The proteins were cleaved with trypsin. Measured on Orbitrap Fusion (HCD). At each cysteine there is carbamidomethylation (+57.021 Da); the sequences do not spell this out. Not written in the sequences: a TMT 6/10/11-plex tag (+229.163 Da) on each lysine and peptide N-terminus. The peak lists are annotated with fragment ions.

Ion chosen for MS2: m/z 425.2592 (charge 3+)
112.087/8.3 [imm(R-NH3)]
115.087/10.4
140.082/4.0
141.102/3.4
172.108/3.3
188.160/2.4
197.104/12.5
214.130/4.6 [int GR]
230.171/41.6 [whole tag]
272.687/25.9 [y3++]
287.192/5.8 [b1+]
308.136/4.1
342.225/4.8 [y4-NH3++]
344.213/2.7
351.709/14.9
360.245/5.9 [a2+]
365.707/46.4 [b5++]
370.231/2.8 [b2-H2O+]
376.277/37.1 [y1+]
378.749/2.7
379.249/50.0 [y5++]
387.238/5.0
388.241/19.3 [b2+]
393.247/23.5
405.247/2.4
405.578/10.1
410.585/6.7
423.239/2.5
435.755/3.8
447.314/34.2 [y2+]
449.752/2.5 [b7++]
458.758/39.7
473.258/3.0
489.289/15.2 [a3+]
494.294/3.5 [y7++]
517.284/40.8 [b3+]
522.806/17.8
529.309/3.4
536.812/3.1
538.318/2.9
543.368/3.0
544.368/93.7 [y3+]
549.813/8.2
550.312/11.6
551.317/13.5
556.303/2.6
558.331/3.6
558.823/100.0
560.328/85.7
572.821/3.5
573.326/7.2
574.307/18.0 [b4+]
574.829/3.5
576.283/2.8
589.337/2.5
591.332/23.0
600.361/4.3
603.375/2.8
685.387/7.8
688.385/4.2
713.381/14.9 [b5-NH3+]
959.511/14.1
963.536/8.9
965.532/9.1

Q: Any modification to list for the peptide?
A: No modifications to list.

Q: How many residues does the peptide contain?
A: Number of residues: 8.

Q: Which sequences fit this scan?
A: GTEGRPAK 0.99

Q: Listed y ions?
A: y1, y2, y3, y5 and y7.

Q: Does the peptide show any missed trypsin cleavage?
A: Missed sites: 0.